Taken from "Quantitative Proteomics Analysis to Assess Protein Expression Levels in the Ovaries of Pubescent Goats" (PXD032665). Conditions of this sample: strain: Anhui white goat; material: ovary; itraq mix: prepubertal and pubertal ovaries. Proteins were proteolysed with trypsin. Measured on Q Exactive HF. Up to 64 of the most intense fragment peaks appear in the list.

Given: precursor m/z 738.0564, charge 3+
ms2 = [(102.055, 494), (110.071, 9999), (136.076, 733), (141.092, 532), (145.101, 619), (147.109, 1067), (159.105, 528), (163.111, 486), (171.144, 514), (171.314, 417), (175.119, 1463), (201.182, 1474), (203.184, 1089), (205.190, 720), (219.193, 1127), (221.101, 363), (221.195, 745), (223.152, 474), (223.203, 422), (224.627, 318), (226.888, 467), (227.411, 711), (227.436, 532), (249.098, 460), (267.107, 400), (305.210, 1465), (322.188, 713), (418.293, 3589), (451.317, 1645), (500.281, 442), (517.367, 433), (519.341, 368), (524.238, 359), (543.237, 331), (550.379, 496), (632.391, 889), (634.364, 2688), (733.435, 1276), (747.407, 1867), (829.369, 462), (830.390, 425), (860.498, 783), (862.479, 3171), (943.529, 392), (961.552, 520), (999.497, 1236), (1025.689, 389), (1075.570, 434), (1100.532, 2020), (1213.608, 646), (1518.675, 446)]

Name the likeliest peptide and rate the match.
[iTRAQ8plex]-ITDVEHITGLSFYQER, 99%

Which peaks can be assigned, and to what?
175.119 [y1]; 829.369 [y6]; 999.497 [y8]; 1100.532 [y9]; 1213.608 [y10]; 418.293 [b1]; 519.341 [b2]; 634.364 [b3]; 733.435 [b4]; 862.479 [b5]; 500.281 [b6^2+]; 249.098 [EH-H2O internal]; 267.107 [EH internal]; 102.055 [immonium E]; 110.071 [immonium H]; 136.076 [immonium Y]; 305.210 [tag ion]

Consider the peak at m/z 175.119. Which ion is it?
The identity of the m/z 175.119 peak is y1: the last residue (R), charge 1+.

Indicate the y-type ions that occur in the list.
y1, y6, y8, y9 and y10.

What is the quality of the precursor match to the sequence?
The m/z should be 738.0566 in theory, so the error is -0.2 ppm.